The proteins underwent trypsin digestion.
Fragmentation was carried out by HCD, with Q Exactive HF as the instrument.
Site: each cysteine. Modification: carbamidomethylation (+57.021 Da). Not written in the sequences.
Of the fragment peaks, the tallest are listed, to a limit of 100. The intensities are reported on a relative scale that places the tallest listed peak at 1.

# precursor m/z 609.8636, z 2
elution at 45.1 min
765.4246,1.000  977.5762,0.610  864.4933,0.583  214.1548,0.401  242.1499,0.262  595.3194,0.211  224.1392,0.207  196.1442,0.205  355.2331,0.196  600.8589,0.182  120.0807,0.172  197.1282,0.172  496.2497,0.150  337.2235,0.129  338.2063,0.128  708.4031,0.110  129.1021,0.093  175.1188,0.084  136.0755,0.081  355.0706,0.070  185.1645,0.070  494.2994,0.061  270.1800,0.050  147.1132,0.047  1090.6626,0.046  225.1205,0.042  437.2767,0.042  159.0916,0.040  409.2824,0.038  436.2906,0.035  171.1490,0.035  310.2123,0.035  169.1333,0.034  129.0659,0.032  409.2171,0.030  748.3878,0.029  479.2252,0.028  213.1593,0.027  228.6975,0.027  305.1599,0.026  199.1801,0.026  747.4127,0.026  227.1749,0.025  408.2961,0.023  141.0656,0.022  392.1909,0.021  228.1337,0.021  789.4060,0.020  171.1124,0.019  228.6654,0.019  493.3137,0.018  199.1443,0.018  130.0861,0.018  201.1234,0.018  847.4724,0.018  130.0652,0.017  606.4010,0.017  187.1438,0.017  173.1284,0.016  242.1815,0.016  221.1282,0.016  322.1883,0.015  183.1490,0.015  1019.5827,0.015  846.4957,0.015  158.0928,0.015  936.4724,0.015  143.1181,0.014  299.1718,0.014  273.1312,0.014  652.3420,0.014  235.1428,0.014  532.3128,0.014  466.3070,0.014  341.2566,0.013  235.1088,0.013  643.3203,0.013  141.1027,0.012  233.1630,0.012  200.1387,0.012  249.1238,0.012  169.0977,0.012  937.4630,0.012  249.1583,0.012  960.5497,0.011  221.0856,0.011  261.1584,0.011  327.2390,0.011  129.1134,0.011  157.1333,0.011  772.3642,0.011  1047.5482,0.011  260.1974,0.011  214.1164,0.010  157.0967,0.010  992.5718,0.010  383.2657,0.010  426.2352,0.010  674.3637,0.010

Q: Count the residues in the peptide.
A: Residues: 11.

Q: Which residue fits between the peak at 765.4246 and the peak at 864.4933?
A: That is a gap of 99.0687, so it matches valine (V) (residue mass 99.0684).

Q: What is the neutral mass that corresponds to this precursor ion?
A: Mass (neutral) 1217.713 Da, computed as (m/z − 1.00728) × 2.

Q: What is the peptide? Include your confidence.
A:
1) QLLVGLVSSFR: 0.99

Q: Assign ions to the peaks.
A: 120.0807 = imm(F), 129.1021 = VG-CO internal, 129.1134 = imm(R), 143.1181 = GL-CO internal, 157.0967 = VG internal, 158.0928 = y1-NH3+, 171.1124 = GL internal, 175.1188 = y1+, 185.1645 = LV-CO internal, 199.1801 = LL-CO internal, 213.1593 = LV internal, 214.1548 = a2+, 224.1392 = b2-H2O+, 225.1205 = b2-NH3+, 227.1749 = LL internal, 235.1088 = SF internal, 242.1499 = b2+, 270.1800 = LVG internal, 305.1599 = y2-NH3+, 322.1883 = y2+, 327.2390 = a3+, 337.2235 = b3-H2O+, 338.2063 = b3-NH3+, 355.2331 = b3+, 383.2657 = LLVG internal, 392.1909 = y3-NH3+, 409.2171 = y3+, 436.2906 = b4-H2O+, 437.2767 = b4-NH3+, 479.2252 = y4-NH3+, 493.3137 = b5-H2O+, 494.2994 = b5-NH3+, 496.2497 = y4+, 595.3194 = y5+, 600.8589 = prec-H2O++, 606.4010 = b6-H2O+, 708.4031 = y6+, 747.4127 = y7-H2O+, 765.4246 = y7+, 847.4724 = y8-NH3+, 864.4933 = y8+, 960.5497 = y9-NH3+, 977.5762 = y9+, 1090.6626 = y10+